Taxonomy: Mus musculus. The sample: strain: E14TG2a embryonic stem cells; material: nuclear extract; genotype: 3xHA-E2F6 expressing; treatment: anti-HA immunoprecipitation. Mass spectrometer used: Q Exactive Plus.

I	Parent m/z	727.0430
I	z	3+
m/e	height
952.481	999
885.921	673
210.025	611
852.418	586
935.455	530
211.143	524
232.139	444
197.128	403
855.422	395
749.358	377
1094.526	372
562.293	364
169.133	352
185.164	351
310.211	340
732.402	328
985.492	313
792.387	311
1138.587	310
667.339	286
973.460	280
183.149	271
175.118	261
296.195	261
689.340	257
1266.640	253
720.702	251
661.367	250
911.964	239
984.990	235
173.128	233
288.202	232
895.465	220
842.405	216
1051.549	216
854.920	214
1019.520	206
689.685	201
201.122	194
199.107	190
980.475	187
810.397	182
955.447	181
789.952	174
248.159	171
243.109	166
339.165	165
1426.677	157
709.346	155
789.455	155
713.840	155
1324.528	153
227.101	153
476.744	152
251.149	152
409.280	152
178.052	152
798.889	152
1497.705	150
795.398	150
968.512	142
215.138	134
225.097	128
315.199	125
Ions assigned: y1 +R at 175.12; y2 +G at 232.14; y5 +SKD at 562.29; y6 +V at 661.37; y7 +A at 732.40; y8 +Y at 895.47; y9 +G at 952.48; y9^2+ at 476.74; y10 +V at 1051.55; y11 +S at 1138.59; y13 +GA at 1266.64; y14 +C[Carbamidomethyl] at 1426.68; y14^2+ at 713.84; y15 +A at 1497.71; y15^2+ at 749.36; y16^2+ +V at 798.89; y17^2+ +S at 842.41; y18^2+ +S at 885.92; y19^2+ +V at 935.46; y20^2+ +V at 984.99; y21^3+ +P at 689.34; b2 +LP at 211.14; b3 +V at 310.21; b4 +V at 409.28; a2 at 183.15; internal PV-CO at 169.13; internal PV at 197.13; internal PVV at 296.20; internal VSK at 315.20; y21^3+ isotope at 689.69; y20^2+ isotope at 985.49
Best hit: LPVVSSVAC[Carbamidomethyl]GASVGYAVSKDGR (very high)
Modified residues: carbamidomethylation on C9; Molecular formula: C93H155N27O31S; Monoisotopic mass: 2178.1103 Da; Protein match: Regulator of chromosome condensation (Rcc1, Q8VE37); Location: 344-365; Measured neutral mass: 2178.107 Da; Stretches of unproven order: G10-A11, S18-D20